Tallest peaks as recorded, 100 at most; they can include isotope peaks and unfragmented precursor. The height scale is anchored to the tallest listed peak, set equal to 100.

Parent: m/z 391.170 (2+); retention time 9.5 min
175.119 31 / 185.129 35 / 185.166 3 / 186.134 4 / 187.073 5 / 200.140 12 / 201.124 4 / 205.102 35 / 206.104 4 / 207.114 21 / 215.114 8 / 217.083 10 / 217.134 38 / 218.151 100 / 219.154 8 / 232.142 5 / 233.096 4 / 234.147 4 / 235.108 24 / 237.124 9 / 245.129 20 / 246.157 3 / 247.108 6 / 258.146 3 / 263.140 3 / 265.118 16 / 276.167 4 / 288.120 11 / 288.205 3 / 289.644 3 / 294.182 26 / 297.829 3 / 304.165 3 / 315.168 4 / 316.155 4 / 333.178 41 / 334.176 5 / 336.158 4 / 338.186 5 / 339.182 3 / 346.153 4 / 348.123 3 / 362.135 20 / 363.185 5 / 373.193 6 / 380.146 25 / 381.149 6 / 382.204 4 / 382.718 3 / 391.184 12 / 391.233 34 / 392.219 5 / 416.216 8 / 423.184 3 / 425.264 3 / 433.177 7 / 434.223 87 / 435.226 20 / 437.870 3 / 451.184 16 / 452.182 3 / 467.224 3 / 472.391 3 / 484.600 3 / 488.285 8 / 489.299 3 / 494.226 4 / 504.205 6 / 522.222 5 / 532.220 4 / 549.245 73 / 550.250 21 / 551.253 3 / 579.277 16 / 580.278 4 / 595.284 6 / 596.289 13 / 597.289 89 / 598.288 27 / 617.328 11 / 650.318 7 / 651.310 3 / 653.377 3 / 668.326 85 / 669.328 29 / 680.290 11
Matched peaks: y1 = 175.119 | y2 = 232.142 | y3 = 363.185 | y4 = 434.223 | y5 = 549.245 | y6 = 680.290 | b2 = 233.096 | b3 = 348.123 | y2-NH3 = 215.114 | y3-NH3 = 346.153 | y5-NH3 = 532.220 | a2 = 205.102 | a2 iso1 = 206.104 | y4 iso1 = 435.226 | y5 iso1 = 550.250 | y5 iso2 = 551.253
Match: TMDAMGR [very high]
Modified residues: none | Intensity explained: 26% | Bonds covered: 6 of 6 | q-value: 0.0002 | From protein: Amine oxidase (MAOB, M3YMT0) | Position in protein: 122-128 | Order not fixed by the main ion series: none

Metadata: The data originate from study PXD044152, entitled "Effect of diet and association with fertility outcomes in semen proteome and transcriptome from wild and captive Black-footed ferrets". The sample was obtained from Mustela nigripes. Recorded for this sample: material: semen (pooled by diet group); method: C18 nanoLC 60 min, Orbitrap Exploris 480, data-dependent acquisition. Digest: trypsin.